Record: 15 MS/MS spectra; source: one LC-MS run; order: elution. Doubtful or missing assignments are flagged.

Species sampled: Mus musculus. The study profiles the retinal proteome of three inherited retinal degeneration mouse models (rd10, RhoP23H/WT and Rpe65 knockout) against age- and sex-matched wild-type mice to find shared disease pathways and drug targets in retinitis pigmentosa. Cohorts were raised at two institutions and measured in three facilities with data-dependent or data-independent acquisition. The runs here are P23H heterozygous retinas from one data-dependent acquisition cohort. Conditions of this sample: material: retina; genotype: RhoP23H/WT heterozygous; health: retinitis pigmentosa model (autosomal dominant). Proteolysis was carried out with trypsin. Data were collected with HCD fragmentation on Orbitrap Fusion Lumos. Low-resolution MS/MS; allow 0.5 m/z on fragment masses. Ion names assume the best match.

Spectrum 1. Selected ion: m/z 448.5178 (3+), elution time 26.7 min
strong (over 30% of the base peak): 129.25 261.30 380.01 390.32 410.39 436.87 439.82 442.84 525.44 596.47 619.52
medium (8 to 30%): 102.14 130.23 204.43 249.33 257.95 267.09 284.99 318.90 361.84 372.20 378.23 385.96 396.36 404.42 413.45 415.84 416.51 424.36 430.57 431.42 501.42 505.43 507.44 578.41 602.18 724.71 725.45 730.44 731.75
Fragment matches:
- y2 +GK, 204.43
- y3 +G, 261.30
- y4 +E, 390.32
- y5 +N[Deamidated], 505.43
- y6 +N, 619.52
- y8^2 +AE, 410.39
- b3 +EHE, 396.36
- b4 +E, 525.44
- b5 +A, 596.47
- b6 +E, 725.45
- y1-H2O, 129.25
- b2-H2O, 249.33
- b3-H2O, 378.23
- b4-H2O, 507.44
- b5-H2O, 578.41
- a1, 102.14
- precursor-H2O^3, 442.84
Best candidate: EHEEAENN[Deamidated]EGGK (prob. 0.85) / EHEEAEN[Deamidated]NEGGK (prob. 0.10)
These differ only in where the modification sits.

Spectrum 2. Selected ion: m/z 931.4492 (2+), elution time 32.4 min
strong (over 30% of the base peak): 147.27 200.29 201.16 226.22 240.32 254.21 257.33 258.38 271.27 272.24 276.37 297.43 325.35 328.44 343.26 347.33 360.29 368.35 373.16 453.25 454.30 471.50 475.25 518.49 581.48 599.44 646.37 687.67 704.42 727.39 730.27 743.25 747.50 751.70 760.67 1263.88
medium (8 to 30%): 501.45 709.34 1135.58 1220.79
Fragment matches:
- y1 +K, 147.27
- y2 +E, 276.37
- y3 +A, 347.33
- y4 +K[Carbamyl], 518.49
- y5 +Q, 646.37
- y6 +T, 747.50
- y10, 1135.58
- y11 +Q, 1263.88
- y13^2 +QQ, 760.67
- b2 +EA, 201.16
- b3 +A, 272.24
- b4 +A, 343.26
- b6 +QQ, 599.44
- b7 +Q, 727.39
- y4-NH3, 501.45
- b3-H2O, 254.21
- b4-H2O, 325.35
- b5-H2O, 453.25
- b6-H2O, 581.48
- b7-H2O, 709.34
Best candidate: EAAAQQQESATTQK[Carbamyl]AEK (prob. 0.90)

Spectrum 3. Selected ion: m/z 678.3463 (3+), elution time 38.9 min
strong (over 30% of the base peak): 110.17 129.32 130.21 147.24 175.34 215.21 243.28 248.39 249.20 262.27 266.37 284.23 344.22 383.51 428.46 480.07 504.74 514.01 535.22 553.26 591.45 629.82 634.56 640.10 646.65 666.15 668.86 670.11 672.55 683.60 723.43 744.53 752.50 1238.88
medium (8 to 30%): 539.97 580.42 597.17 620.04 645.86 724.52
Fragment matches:
- y1 +K, 147.24
- y2 +H, 284.23
- y3 +V, 383.51
- y9^2, 514.01
- y11 +PD, 1238.88
- y11^2, 620.04
- y13^2 +HK, 752.50
- b2 +IE, 243.28
- b3 +T, 344.22
- b8^2, 504.74
- b11^2 +LGT, 640.10
- b16^3, 629.82
- y1-H2O, 129.32
- b10-H2O^2, 580.42
- a2, 215.21
- precursor-H2O^3, 672.55
- imm H, 110.17
Best candidate: IETWHKPDLGTQEN[Deamidated]VHK (prob. 0.55) / IETWHKPDLGTQ[Deamidated]ENVHK (prob. 0.25) / IETWHKPDLGTQENVHK isolated at M+1 (prob. 0.10)

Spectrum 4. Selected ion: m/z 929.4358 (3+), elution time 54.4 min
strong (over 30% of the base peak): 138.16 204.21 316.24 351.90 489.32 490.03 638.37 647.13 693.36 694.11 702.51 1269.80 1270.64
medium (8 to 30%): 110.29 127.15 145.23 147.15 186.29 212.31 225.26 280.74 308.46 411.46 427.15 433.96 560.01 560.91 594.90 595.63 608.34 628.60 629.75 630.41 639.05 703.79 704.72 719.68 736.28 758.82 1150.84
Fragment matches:
- y1 +K, 147.15
- y3^2 +FI, 204.21
- y5 +NS, 608.34
- y6 +Q, 736.28
- y11, 1269.80
- b2 +HS, 225.26
- b4^2 +TP, 212.31
- b5^2 +H, 280.74
- b6^2 +A, 316.24
- b7^2 +A, 351.90
- b9^2 +FQ, 489.32
- b11^2 +PN, 594.90
- b12^2 +S, 638.37
- b13-H2O^2, 693.36
- b7 or b13^2, 702.51
- imm H, 110.29
Best candidate: HSTPHAAFQPNSQIGEEMSQNSFIK isolated at M+1 (prob. 0.70) / HSTPHAAFQPNSQIGEEMSQ[Deamidated]NSFIK (prob. 0.10)
Deamidation and a 13C precursor both add about 1 Da.

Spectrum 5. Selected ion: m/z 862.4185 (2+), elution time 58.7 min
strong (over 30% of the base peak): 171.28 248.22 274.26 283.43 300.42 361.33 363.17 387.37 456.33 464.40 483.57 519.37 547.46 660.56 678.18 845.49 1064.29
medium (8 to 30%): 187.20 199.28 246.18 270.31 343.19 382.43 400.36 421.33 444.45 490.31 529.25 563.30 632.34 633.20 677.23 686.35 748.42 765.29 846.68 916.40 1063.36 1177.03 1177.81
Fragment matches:
- y3 +SEK, 363.17
- y4 +T, 464.40
- y5 +V, 563.30
- y6 +N, 677.23
- y7 +A, 748.42
- y8 +P, 845.49
- y9 +A, 916.40
- b2 +LG, 171.28
- b3 +E, 300.42
- b4 +S, 387.37
- b5 +C[Carbamidomethyl], 547.46
- b6 +I, 660.56
- b5-H2O, 529.25
- a5, 519.37
- a6, 632.34
- y8+i, 846.68
Best candidate: LGESC[Carbamidomethyl]IFAPANVTSEK isolated at M+1 (prob. 0.80)

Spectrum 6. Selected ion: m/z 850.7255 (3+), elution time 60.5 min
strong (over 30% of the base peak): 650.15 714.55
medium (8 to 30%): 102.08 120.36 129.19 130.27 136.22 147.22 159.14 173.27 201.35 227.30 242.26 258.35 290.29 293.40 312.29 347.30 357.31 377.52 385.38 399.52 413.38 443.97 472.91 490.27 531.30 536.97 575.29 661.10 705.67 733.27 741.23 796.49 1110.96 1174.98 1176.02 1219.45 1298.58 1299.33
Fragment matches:
- y1 +K, 147.22
- y6, 733.27
- y13^2, 796.49
- y13^3, 531.30
- y18^2, 1110.96
- y18^3, 741.23
- y19^2 +E, 1176.02
- y20^2 +S, 1219.45
- b2 +LS, 201.35
- b4 +EC[Carbamidomethyl], 490.27
- y1-H2O, 129.19
- b3-H2O, 312.29
- a2, 173.27
- a5, 575.29
- y16^3 or y11^2, 650.15
- y12^2 or b6-NH3, 714.55
- imm Y, 136.22
- imm W, 159.14
Best candidate: LSEC[Carbamidomethyl]LQEVYEPEWPGRDEAN[Deamidated]K (prob. 0.70) / LSEC[Carbamidomethyl]LQEVYEPEWPGRDEANK isolated at M+1 (prob. 0.15)

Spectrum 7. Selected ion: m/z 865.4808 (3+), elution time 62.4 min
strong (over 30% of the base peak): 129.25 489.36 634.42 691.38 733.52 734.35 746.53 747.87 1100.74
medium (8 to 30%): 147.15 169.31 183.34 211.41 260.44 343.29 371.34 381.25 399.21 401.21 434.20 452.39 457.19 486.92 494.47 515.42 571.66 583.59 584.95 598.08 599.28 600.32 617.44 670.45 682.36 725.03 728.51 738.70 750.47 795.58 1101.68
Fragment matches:
- y1 +K, 147.15
- y4 +TQL, 489.36
- y5 +Q, 617.44
- y6 +E, 746.53
- y8^2 +IQ, 494.47
- y9 +L, 1100.74
- b2 +AP, 169.31
- b6, 670.45
- b14^2, 747.87
- y1-H2O, 129.25
- y3-NH3, 371.34
- y6-H2O, 728.51
- b7-NH3, 750.47
- b14-H2O^2, 738.70
- y9+i, 1101.68
Best candidate: APLKPYPVPTSDNILIQEQTQLK isolated at M+1 (prob. 0.50) / APLKPYPVPTSDN[Deamidated]ILIQEQTQLK (prob. 0.25)
Deamidation and a 13C precursor both add about 1 Da.

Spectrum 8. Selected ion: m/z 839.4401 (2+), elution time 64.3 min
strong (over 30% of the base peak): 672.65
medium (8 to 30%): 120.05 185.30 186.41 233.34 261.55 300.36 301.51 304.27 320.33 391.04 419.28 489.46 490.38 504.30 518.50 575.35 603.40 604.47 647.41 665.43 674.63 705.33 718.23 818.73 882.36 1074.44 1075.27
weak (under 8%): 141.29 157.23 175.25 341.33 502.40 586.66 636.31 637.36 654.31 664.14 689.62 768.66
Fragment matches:
- y4, 489.46
- y6 +TD, 705.33
- y7 +L, 818.73
- b2 +LA, 185.30
- b3 +D, 300.36
- b5 +FG, 504.30
- b6 +V, 603.40
- b7 +A, 674.63
- b11, 1074.44
- a2, 157.23
- a4, 419.28
- a6, 575.35
- imm F, 120.05
Best candidate: LADFGVAGQ[Deamidated]LTDTQIK (prob. 0.65) / LADFGVAGQLTDTQIK isolated at M+1 (prob. 0.30)
Deamidation and a 13C precursor both add about 1 Da.

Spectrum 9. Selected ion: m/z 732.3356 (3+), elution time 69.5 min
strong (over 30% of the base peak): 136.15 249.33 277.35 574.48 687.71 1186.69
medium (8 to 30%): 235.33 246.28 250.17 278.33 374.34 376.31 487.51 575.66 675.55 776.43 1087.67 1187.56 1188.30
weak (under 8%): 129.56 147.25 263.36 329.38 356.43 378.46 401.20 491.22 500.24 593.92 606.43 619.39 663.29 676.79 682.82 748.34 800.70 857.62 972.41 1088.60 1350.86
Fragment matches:
- y2 +GA, 147.25
- y4 +KT, 376.31
- y14^2, 682.82
- b6, 574.48
- b7 +L, 687.71
- b6+i, 575.66
Best candidate: DGSGEQLGSGGPTSSEQIMKTGA isolated at M+1 (prob. 0.25)

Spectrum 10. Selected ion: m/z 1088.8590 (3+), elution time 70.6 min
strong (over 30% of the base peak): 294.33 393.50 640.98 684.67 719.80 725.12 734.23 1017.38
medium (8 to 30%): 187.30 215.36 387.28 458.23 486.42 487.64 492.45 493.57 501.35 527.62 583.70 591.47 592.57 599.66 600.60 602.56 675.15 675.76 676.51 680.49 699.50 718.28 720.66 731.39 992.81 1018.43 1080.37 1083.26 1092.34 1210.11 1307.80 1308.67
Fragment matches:
- y2 +FK, 294.33
- y3 +V, 393.50
- y4 +V, 492.45
- y5 +V, 591.47
- y6 +Q, 719.80
- y9 +GDT, 992.81
- y12 +SEV, 1307.80
- y27^3, 1017.38
- b2 +LT, 215.36
- a2, 187.30
- y6+i, 720.66
- y12+i, 1308.67
Best candidate: LTPPVQEEMGHC[Carbamidomethyl]DSVYLSEVGDTQVVVFK isolated at M+1 (prob. 0.85)

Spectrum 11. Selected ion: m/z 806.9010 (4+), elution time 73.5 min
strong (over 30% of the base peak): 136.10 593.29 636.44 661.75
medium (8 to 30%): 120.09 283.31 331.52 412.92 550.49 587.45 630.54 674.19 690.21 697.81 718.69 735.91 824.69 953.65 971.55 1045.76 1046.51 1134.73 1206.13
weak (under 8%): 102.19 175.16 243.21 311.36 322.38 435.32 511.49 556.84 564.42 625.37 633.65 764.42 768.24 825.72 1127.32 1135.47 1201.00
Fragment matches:
- y1 +R, 175.16
- y2 +F, 322.38
- y3 +L, 435.32
- y4 +E, 564.42
- y5 +P, 661.75
- y5^2, 331.52
- y6 +Y, 824.69
- y6^2, 412.92
- y7 +F, 971.55
- y8 +Y, 1134.73
- b6, 636.44
- b7 +Q, 764.42
- b9^2 +KE, 511.49
- b11^2 +PM[Oxidation], 633.65
- b12^2 +I, 690.21
- b13^2 +G, 718.69
- b14^2 +V, 768.24
- b15^3 +N, 550.49
- b16^3 +Q, 593.29
- b19^2 +ELA, 1045.76
- b19^3, 697.81
- b20^2 +Y, 1127.32
- b21^2 +F, 1201.00
- a1, 102.19
- b17^2 or y7-H2O, 953.65
- imm F, 120.09
- imm Y, 136.10
- y6+i, 825.72
Best candidate: EGIHAQQKEPM[Oxidation]IGVNQELAYFYPELFR isolated at M+1 (prob. 0.30) / EGIHAQQ[Deamidated]KEPM[Oxidation]IGVNQELAYFYPELFR (prob. 0.20) / EGIHAQQKEPM[Oxidation]IGVN[Deamidated]QELAYFYPELFR (prob. 0.15) / EGIHAQ[Deamidated]QKEPM[Oxidation]IGVNQELAYFYPELFR (prob. 0.10)

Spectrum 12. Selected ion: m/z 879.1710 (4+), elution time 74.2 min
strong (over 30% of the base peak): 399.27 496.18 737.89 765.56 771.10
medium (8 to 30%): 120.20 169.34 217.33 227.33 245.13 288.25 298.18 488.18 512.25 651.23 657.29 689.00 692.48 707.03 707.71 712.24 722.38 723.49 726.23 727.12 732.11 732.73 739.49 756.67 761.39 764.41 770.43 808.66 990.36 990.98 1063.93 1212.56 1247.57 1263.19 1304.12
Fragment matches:
- y2 +LR, 288.25
- y4 +AE, 488.18
- y5 +Y, 651.23
- y6 +L, 764.41
- y8 +PE, 990.36
- y8^2, 496.18
- y18^3, 727.12
- b2 +FP, 245.13
- b17^3, 657.29
- b20^3 +AK[Carbamyl]V, 771.10
- b21^2 +L, 1212.56
- b21^3, 808.66
- y3-H2O, 399.27
- b3-H2O, 298.18
- b19^3 or y12^2, 737.89
- imm F, 120.20
Best candidate: FPAEDEFPDLSSHNNHMAK[Carbamyl]VLTPELYAELR (prob. 0.30)

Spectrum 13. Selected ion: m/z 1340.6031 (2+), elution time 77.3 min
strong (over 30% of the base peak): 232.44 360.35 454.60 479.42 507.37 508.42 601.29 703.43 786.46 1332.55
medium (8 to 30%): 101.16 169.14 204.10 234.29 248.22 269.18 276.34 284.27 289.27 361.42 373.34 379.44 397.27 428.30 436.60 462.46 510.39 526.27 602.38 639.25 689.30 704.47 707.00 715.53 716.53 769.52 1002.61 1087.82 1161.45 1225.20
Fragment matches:
- y2 +SK, 234.29
- y3 +Y, 397.27
- y4 +G, 454.60
- y5 +F, 601.29
- y6 +N, 715.53
- y7 +A, 786.46
- y9 +TD, 1002.61
- b2 +AC[Carbamidomethyl], 232.44
- b3 +Q, 360.35
- b4 +F, 507.37
- b6 +PV, 703.43
- y3-H2O, 379.44
- y7-NH3, 769.52
- a2, 204.10
- a4, 479.42
- b3+i, 361.42
- y5+i, 602.38
- b6+i, 704.47
Best candidate: AC[Carbamidomethyl]QFPVSLLEEC[Carbamidomethyl]SGVTDANFGYSK isolated at M+1 (prob. 0.30) / AC[Carbamidomethyl]Q[Deamidated]FPVSLLEEC[Carbamidomethyl]SGVTDANFGYSK (prob. 0.20)

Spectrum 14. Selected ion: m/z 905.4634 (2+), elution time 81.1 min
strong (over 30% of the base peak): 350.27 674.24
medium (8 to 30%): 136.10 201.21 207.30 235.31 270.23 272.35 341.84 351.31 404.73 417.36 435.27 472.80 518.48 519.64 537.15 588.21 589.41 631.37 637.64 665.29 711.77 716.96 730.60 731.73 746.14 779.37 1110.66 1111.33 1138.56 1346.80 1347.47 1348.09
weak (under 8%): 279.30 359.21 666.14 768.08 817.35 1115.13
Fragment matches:
- y7, 817.35
- y12, 1346.80
- y12^2, 674.24
- y13^2 +L, 730.60
- b2 +AY, 235.31
- b3 +D, 350.27
- a2, 207.30
- a4, 435.27
- y5 or y10-H2O^2, 588.21
- imm Y, 136.10
- b3+i, 351.31
Best candidate: AYDLPGDFLTQALTQR isolated at M+1 (prob. 0.60)

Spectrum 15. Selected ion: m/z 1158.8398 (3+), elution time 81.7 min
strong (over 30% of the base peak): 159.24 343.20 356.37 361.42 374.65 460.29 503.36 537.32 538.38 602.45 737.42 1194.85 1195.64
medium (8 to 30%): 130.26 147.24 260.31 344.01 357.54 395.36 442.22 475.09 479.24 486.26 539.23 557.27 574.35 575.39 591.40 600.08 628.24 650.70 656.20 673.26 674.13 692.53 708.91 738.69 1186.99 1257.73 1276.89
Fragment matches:
- y1 +K, 147.24
- y2 +L, 260.31
- y3 +N, 374.65
- y4 +Y, 537.32
- y5 +I, 650.70
- y6 +S, 737.42
- y10, 1257.73
- y22^2, 1194.85
- b3 +SSW, 361.42
- b4 +V, 460.29
- b5 +M, 591.40
- b6 +T, 692.53
- y1-NH3, 130.26
- y3-H2O, 356.37
- b3-H2O, 343.20
- b4-H2O, 442.22
- imm W, 159.24
- y4+i, 538.38
Best candidate: SSWVMTC[Carbamidomethyl]AYAPSGNFVAC[Carbamidomethyl]GGLDNMC[Carbamidomethyl]SIYNLK isolated at M+1 (prob. 0.40) / SSWVMTC[Carbamidomethyl]AYAPSGN[Deamidated]FVAC[Carbamidomethyl]GGLDNMC[Carbamidomethyl]SIYNLK (prob. 0.35) / SSWVMTC[Carbamidomethyl]AYAPSGNFVAC[Carbamidomethyl]GGLDN[Deamidated]MC[Carbamidomethyl]SIYNLK (prob. 0.05)